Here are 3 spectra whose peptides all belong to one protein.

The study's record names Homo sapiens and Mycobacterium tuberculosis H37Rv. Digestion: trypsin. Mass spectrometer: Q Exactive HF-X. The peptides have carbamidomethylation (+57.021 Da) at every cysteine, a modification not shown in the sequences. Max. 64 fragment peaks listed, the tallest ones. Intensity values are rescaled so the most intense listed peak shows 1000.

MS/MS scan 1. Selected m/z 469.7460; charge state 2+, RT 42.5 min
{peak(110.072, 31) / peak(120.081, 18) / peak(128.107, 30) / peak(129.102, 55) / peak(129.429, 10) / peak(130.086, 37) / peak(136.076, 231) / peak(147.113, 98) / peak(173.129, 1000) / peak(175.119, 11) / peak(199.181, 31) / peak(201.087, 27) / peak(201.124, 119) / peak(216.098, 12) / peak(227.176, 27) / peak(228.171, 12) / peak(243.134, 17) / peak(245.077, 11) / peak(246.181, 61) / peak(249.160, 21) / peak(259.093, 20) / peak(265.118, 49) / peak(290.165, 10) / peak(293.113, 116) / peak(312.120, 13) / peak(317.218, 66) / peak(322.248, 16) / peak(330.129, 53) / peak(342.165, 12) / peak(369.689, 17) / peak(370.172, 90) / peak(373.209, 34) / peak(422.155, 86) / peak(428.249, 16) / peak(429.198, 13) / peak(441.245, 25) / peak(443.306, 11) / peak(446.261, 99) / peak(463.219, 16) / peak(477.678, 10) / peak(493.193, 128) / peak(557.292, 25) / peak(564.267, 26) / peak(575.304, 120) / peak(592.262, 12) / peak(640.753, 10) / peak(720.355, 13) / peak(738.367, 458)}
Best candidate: SLYEEAVK (99%)
Ions assigned: a2 (173.129) | y6 (738.367) | imm. Y (136.076) | YEEA internal (493.193) | y5 (575.304) | b2 (201.124) | YE internal (293.113) | y4 (446.261) | y1 (147.113) | YEE internal (422.155) | y3 (317.218) | y2 (246.181) | y1-H2O (129.102) | EEA internal (330.129) | YE-CO internal (265.118) | y1-NH3 (130.086) | EA internal (201.087) | y5-H2O (557.292) | EE internal (259.093) | y6^2+ (369.689) | y4-H2O (428.249) | y6-H2O (720.355) | EEA-H2O internal (312.120) | EEAV internal (429.198) | y2-H2O (228.171)

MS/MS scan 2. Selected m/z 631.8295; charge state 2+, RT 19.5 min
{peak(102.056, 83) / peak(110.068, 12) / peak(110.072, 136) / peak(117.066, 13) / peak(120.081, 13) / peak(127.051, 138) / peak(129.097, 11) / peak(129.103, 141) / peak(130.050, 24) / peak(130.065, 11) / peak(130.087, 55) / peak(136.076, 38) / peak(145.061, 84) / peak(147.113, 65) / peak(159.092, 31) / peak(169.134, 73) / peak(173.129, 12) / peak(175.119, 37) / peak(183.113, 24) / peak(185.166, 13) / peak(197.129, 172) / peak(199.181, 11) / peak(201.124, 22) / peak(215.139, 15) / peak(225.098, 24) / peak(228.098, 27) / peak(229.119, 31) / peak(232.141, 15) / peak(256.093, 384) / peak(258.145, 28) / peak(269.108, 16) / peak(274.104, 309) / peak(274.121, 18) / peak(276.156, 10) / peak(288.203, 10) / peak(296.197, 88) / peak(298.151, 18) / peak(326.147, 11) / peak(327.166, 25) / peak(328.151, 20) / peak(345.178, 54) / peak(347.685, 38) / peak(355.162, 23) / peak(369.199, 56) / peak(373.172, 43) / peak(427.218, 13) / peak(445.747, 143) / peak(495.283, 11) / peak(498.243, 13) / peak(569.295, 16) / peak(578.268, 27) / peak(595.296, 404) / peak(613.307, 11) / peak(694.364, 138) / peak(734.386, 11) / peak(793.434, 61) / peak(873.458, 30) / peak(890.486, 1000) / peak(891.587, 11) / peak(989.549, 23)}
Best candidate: GSEVPVVPEHGR (99%)
Ions assigned: y8 (890.486) | y5 (595.296) | b3-H2O (256.093) | b3 (274.104) | VP internal (197.129) | y8^2+ (445.747) | b2-H2O (127.051) | y6 (694.364) | imm. H (110.072) | VPV internal (296.197) | b2 (145.061) | imm. E (102.056) | VP-CO internal (169.134) | y7 (793.434) | y3 (369.199) | a4 (345.178) | b4 (373.172) | y6^2+ (347.685) | y1 (175.119) | EV internal (229.119) | y8-NH3 (873.458) | y5-NH3 (578.268) | b4-H2O (355.162) | y9 (989.549) | EV-CO internal (201.124) | b6 (569.295) | y2 (232.141) | y4 (498.243) | a2 (117.066) | y9^2+ (495.283)

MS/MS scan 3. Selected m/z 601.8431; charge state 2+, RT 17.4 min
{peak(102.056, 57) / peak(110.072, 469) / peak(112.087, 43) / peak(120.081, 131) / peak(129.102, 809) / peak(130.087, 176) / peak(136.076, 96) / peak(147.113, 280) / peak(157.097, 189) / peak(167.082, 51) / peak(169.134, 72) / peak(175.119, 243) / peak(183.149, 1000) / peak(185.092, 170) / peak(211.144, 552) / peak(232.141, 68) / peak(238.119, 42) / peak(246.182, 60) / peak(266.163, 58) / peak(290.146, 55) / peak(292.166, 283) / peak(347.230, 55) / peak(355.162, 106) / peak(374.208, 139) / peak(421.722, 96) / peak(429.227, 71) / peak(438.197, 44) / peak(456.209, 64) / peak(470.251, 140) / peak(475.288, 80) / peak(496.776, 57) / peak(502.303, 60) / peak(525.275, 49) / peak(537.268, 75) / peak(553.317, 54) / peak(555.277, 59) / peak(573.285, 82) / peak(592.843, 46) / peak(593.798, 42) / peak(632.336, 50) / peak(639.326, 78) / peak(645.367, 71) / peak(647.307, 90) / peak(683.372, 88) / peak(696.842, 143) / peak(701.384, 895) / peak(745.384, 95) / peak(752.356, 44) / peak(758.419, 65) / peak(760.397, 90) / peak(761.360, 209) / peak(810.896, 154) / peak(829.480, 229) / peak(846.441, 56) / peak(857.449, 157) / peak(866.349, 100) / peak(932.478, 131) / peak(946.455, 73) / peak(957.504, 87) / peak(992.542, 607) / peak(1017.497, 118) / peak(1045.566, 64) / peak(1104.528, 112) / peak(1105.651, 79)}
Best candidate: PIYKPEQTVK (99%)
Ions assigned: a2 (183.149) | y6 (701.384) | y1-H2O (129.102) | y8 (992.542) | b2 (211.144) | YK internal (292.166) | y1 (147.113) | y7 (829.480) | y1-NH3 (130.087) | b8-H2O^2+ (470.251) | b3 (374.208) | PEQ internal (355.162) | imm. Y (136.076) | y6-H2O (683.372) | b8 (957.504) | y4 (475.288) | PEQT internal (456.209) | b4 (502.303) | y2 (246.182) | PEQTV internal (555.277) | imm. E (102.056) | y8^2+ (496.776) | y3 (347.230) | y9^2+ (553.317) | precursor-H2O^2+ (592.843)

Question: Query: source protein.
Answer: Alpha-2-macroglobulin (A2M, Q7SIH1, Bos taurus).